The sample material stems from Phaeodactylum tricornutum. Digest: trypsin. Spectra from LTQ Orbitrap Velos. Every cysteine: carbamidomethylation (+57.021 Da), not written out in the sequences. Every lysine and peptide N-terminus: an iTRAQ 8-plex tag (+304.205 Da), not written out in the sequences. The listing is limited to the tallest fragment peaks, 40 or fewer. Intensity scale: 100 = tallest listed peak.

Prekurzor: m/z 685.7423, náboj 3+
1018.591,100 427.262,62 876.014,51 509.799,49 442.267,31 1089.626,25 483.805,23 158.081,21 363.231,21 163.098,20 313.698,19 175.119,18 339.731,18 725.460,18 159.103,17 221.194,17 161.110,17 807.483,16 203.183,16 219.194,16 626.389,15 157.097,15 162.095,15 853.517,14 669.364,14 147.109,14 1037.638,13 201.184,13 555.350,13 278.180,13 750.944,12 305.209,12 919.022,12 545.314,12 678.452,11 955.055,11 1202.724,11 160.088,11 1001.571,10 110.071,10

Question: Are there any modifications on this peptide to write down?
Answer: No modifications to list.

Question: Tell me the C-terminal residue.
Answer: Arginine, R.

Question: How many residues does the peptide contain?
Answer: Its length is 14 residues.

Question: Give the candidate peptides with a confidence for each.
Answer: HLAVQLAPGADAKR
Confidence: 0.99

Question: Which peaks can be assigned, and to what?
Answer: 175.119 y1, 678.452 y3, 339.731 y3++, 1018.591 y7, 509.799 y7++, 1089.626 y8, 545.314 y8++, 1202.724 y9, 750.944 y12++, 807.483 y13++, 442.267 b1, 555.350 b2, 278.180 b2++, 626.389 b3, 313.698 b3++, 725.460 b4, 363.231 b4++, 853.517 b5, 427.262 b5++, 483.805 b6++, 1037.638 b7, 1001.571 y7-NH3, 110.071 imm(H), 305.209 whole tag

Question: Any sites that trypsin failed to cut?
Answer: It contains 1, located after K13.

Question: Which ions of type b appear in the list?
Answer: b1, b2, b3, b4, b5, b6 and b7.

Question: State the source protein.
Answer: RNA helicase (PHATRDRAFT_27821, B7G0R3), residues 374 to 387.

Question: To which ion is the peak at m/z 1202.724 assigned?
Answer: Ion: y9. m/z: 1202.724. Corresponds to the last 9 residues (LAPGADAKR), charge 1+.